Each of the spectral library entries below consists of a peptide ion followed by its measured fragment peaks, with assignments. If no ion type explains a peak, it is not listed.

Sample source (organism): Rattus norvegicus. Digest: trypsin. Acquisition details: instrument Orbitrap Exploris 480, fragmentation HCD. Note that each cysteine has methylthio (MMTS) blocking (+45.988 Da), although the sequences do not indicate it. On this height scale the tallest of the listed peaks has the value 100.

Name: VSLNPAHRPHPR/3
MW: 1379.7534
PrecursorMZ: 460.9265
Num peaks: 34
110.072 2 immonium H
112.087 1 immonium R-NH3
159.113 15 a_2
169.098 2 b_2-H2O
173.128 4 int(SL-CO)
175.119 3 y_1
183.113 1 int(SL-H2O)
187.108 13 b_2
201.123 2 int(SL)
228.135 4 int(LN)
255.144 2 y_2-NH3
272.172 2 y_2
282.181 5 b_3-H2O
315.165 2 int(SLN)
323.182 4 y_5-NH3^2
331.697 1 y_5^2
398.891 2 y_10^3
400.227 4 y_6^2
414.239 1 b_4
427.904 3 y_11^3
435.745 3 y_7^2
455.249 2 precursor-NH3^3
475.756 6 y_8-NH3^2
484.270 55 y_8^2
506.283 5 y_4
532.778 6 y_9-NH3^2
541.292 42 y_9^2
589.324 2 y_10-NH3^2
597.834 59 y_10^2
632.348 6 y_11-H2O^2
632.840 11 y_11-NH3^2
641.350 100 y_11^2
782.415 1 y_6-NH3
950.503 2 y_8-NH3
Confidence: 99%

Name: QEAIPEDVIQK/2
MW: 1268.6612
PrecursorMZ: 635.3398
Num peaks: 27
129.102 39 y_1-H2O
130.086 10 y_1-NH3
147.113 21 y_1
230.114 9 a_2
240.096 6 b_2-H2O
241.081 4 b_2-NH3
258.107 14 b_2
258.143 7 y_2-NH3
275.172 7 y_2
311.135 10 b_3-H2O
312.118 9 b_3-NH3
329.146 28 b_3
341.220 11 int(VIQ)
388.257 7 y_3
414.727 15 y_7^2
424.216 13 b_4-H2O
441.198 11 int(PEDV)
442.230 4 b_4
554.281 8 int(PEDVI)
562.298 5 y_10-H2O^2
626.338 30 precursor-H2O^2
682.342 5 int(PEDVIQ)
828.446 100 y_7
864.414 8 b_8-H2O
941.533 8 y_8
977.491 4 b_9-H2O
1012.570 15 y_9
Confidence: 99%

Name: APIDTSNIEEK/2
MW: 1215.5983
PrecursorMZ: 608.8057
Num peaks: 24
129.102 31 y_1-H2O
130.086 11 y_1-NH3
141.102 44 a_2
147.113 21 y_1
169.097 50 b_2
258.146 11 y_2-H2O
276.155 11 y_2
282.181 6 b_3
286.103 4 int(DTS-H2O)
304.115 5 int(DTS)
326.172 11 int(PID)
387.189 5 y_3-H2O
397.206 6 b_4
405.199 7 y_3
427.218 7 int(PIDT)
498.260 5 b_5
518.280 5 y_4
564.281 9 y_10-H2O^2
573.287 86 y_10^2
599.800 14 precursor-H2O^2
719.357 14 y_6
820.404 29 y_7
935.432 100 y_8
1048.516 58 y_9
Confidence: 99%

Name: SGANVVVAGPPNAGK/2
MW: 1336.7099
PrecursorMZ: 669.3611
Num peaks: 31
129.102 15 y_1-H2O
130.086 8 y_1-NH3
145.061 6 b_2
147.113 11 y_1
186.124 5 y_2-H2O
204.135 6 y_2
216.098 15 b_3
243.109 5 int(GAN)
275.171 5 y_3
312.133 6 b_4-H2O
313.189 6 int(NVV)
330.140 27 b_4
401.215 35 a_5
411.201 9 b_5-H2O
412.184 37 b_5-NH3
429.209 51 b_5
486.270 6 y_5
500.285 6 a_6
510.271 6 b_6-H2O
511.250 16 b_6-NH3
528.278 21 b_6
583.320 51 y_6
609.332 5 b_7-H2O
610.327 6 b_7-NH3
627.353 9 b_7
640.343 75 y_7
660.353 7 precursor-H2O^2
711.379 74 y_8
810.446 94 y_9
909.514 100 y_10
1008.591 10 y_11
Confidence: 99%

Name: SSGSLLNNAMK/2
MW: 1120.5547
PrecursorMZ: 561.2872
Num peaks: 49
117.066 4 int(SG-CO)
129.102 8 y_1-H2O
130.086 8 y_1-NH3
145.061 8 int(SG)
147.076 66 a_2
147.113 24 y_1
157.061 17 b_2-H2O
173.127 9 int(SL-CO)
175.071 52 b_2
186.088 2 int(NA)
201.124 6 int(SL)
204.098 2 a_3
214.082 35 b_3-H2O
227.176 3 int(LL)
228.135 4 int(LN)
229.093 3 int(NN)
232.093 13 b_3
240.134 10 int(GSL-H2O)
258.145 6 int(GSL)
278.153 14 y_2
291.131 5 a_4
301.113 20 b_4-H2O
319.125 15 b_4
342.177 2 int(LNN)
345.178 3 int(SGSL)
349.191 11 y_3
402.227 4 y_7^2
404.216 7 a_5
413.215 7 int(LNNA)
414.198 11 b_5-H2O
431.174 2 int(NNAM)
432.209 4 b_5
436.736 5 y_8-H2O^2
446.206 3 y_4-NH3
463.232 17 y_4
465.246 7 y_9-H2O^2
508.761 4 y_10-H2O^2
552.283 7 precursor-H2O^2
577.276 66 y_5
673.338 6 y_6-NH3
690.360 100 y_6
786.419 2 y_7-NH3
803.443 45 y_7
872.462 2 y_8-H2O
873.458 2 y_8-NH3
890.476 29 y_8
929.491 8 y_9-H2O
947.498 82 y_9
1034.535 5 y_10
Confidence: 99%

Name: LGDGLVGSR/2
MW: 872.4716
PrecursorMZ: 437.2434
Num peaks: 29
143.118 15 a_2
158.092 2 y_1-NH3
171.113 24 b_2
173.056 1 int(GD)
175.119 9 y_1
230.078 3 int(GDG)
245.126 1 y_2-NH3
258.145 1 a_3
262.149 3 y_2
270.181 1 int(GLV)
286.140 12 b_3
302.146 3 y_3-NH3
315.166 7 a_4
319.172 30 y_3
325.149 3 b_4-H2O
343.161 11 b_4
371.697 2 y_8-H2O^2
372.191 1 y_8-NH3^2
401.213 3 y_4-NH3
418.241 50 y_4
428.251 11 a_5
456.245 3 b_5
531.324 11 y_5
588.346 44 y_6
685.364 2 y_7-H2O
686.353 1 y_7-NH3
703.373 45 y_7
742.384 8 y_8-H2O
760.394 100 y_8
Confidence: 99%